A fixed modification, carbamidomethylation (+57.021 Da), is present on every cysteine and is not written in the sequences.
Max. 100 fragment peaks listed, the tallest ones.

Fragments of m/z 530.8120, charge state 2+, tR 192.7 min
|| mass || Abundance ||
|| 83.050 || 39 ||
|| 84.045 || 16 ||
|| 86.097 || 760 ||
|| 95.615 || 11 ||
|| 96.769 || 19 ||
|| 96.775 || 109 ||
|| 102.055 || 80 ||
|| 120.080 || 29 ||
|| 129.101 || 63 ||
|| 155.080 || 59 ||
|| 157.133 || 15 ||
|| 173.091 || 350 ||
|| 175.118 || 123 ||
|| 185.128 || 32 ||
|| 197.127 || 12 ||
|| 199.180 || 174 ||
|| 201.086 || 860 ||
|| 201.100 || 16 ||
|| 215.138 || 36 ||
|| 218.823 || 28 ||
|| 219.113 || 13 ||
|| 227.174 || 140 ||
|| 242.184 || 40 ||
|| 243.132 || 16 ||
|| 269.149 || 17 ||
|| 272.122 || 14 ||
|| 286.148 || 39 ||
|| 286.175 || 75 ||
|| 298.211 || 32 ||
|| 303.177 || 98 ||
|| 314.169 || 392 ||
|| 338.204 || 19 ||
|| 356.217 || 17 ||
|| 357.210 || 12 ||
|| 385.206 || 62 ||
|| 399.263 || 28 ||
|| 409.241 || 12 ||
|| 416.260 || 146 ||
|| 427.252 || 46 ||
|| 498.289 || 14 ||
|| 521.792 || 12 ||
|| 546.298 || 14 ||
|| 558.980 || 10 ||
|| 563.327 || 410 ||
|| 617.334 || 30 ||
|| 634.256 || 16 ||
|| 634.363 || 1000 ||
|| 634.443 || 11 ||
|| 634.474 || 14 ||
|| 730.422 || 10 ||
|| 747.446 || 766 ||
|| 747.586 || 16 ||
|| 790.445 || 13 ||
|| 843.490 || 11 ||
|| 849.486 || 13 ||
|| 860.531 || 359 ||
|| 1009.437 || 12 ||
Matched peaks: y1 175.118 | y2 303.177 | y3 416.260 | y4 563.327 | y5 634.363 | y6 747.446 | y7 860.531 | b2 201.086 | b3 314.169 | b4 427.252 | b5 498.289 | y2-NH3 286.148 | y4-NH3 546.298 | y5-NH3 617.334 | y6-NH3 730.422 | b4-H2O 409.241 | a2 173.091 | a3 286.175 | internal-LA-CO 157.133 | internal-LA 185.128 | internal-IL-CO 199.180 | internal-EI-CO 215.138 | internal-AF 219.113 | internal-IL 227.174 | internal-EI 243.132 | internal-ILA 298.211 | internal-EIL-H2O 338.204 | internal-EIL 356.217 | immonium E-H2O 84.045 | immonium L/I 86.097 | immonium E 102.055 | immonium F 120.080
Potential peptides:
1. AEILAFLQR (0.99)
Mods: none | Precursor error: +1.7 ppm | Bond coverage: 7 of 8 | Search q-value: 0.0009 | Measured neutral mass: 1059.609 Da | Residues the ladder does not order: A1-E2

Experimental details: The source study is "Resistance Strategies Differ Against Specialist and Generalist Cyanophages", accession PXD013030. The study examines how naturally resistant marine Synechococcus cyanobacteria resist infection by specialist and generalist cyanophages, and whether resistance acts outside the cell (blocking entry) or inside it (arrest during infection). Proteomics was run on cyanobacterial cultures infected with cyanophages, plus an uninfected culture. Sample details: organism: Synechococcus; treatment: cyanophage infection. Protease used: trypsin. Fragmentation was carried out by HCD, with Q Exactive as the instrument.